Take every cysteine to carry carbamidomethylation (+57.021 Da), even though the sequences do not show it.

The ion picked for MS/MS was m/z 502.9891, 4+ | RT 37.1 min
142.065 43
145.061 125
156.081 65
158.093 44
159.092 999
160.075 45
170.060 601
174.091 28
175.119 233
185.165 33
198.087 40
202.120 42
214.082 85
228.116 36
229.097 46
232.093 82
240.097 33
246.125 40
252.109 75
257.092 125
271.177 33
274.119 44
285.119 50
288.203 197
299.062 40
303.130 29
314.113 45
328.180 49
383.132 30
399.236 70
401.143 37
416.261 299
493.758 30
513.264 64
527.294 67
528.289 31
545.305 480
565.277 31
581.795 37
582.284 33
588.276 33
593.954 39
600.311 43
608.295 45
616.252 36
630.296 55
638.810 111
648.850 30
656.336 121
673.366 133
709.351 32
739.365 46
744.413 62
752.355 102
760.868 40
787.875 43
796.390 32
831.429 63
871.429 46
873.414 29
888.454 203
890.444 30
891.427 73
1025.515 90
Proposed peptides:
- WSGSASR[Deamidated]NHHGSAQEQLR, likely, 80%
- WSGSASRN[Deamidated]HHGSAQEQLR, long shot, 10%
Positional isomers that this scan does not fully resolve.
From protein: Filaggrin (FLG, P20930); Protein's organism: Homo sapiens
Peak assignments, assuming the first: y1 = 175.12; y2 = 288.20; y3 = 416.26; y4 = 545.31; y5 = 673.37; y6 = 744.41; y7 = 831.43; y8 = 888.45; y9 = 1025.52; y9++ = 513.26; y10++ = 581.80; y11++ = 638.81; y13++ = 760.87; y14++ = 796.39; y17+++ = 608.30; b2 = 274.12; y1-NH3 = 158.09; y2-NH3 = 271.18; y3-NH3 = 399.24; y4-H2O = 527.29; y5-NH3 = 656.34; y5-H2O++ = 328.18; y8-NH3 = 871.43; y11-NH3++ = 630.30; y13-NH3++ = 752.36; y14-NH3++ = 787.88; a2 = 246.13; int SG = 145.06; int SGS-H2O = 214.08; int SGS = 232.09; int NH = 252.11; int SGSA = 303.13; imm(W) = 159.09

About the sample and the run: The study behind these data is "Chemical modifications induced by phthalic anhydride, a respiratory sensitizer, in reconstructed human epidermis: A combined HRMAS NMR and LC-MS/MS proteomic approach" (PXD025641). The specimen is from Homo sapiens. Experimental condition: material: reconstructed human epidermis; treatment: phthalic anhydride (13C). Digestion was done with trypsin. Spectra from Q Exactive HF.